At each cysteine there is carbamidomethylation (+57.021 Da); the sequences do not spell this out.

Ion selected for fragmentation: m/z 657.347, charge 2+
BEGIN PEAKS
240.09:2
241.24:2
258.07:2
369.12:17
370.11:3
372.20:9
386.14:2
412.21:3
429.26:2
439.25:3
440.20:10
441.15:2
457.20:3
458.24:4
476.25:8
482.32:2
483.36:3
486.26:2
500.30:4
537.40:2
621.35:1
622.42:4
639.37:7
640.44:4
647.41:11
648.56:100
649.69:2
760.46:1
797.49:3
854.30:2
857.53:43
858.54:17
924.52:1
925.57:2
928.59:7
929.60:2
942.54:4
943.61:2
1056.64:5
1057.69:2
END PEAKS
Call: QEQAPIFQPQK
Confidence: 99%
Explained intensity: 87%
Cleavages seen: 6 of 10
Species: Thermaerobacillus caldiproteolyticus
Residues whose order the peaks leave open: Q1-E2, P5-I6, P9-K11
Peak labels:
BEGIN PEAKS
240.09:2 = b2-H2O
241.24:2 = ?
258.07:2 = b2
369.12:17 = b3-NH3
370.11:3 = b3-NH3 isotope
372.20:9 = y3
386.14:2 = ?
412.21:3 = ?
429.26:2 = ?
439.25:3 = b4-H2O
440.20:10 = b4-NH3
441.15:2 = b4-NH3 isotope
457.20:3 = b4
458.24:4 = ?
476.25:8 = ?
482.32:2 = y4-H2O
483.36:3 = y4-NH3
486.26:2 = ?
500.30:4 = y4
537.40:2 = ?
621.35:1 = ?
622.42:4 = ?
639.37:7 = a6
640.44:4 = ?
647.41:11 = y5
648.56:100 = prec-H2O 2+
649.69:2 = ?
760.46:1 = ?
797.49:3 = b7-NH3
854.30:2 = ?
857.53:43 = y7
858.54:17 = y7 isotope
924.52:1 = b8-H2O
925.57:2 = b8-NH3
928.59:7 = y8
929.60:2 = y8 isotope
942.54:4 = b8
943.61:2 = b8 isotope
1056.64:5 = y9
1057.69:2 = y9 isotope
END PEAKS

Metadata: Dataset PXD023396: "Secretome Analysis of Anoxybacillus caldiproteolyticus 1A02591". Sample organism: Thermaerobacillus caldiproteolyticus. Experimental condition: strain: 1A02591; material: culture supernatant (secretome); medium: casein medium (0.3% casein, 0.2% yeast extract, artificial seawater, pH 7.5); time: 12 h growth at 55°C; extract: TCA/acetone precipitated proteins, trypsin digest; genome: JAEILW000000000. Proteins were proteolysed with trypsin. The mass spectrometer used was LTQ Orbitrap Elite, with CID as the fragmentation method. The fragment scans are low resolution (about ±0.5 m/z).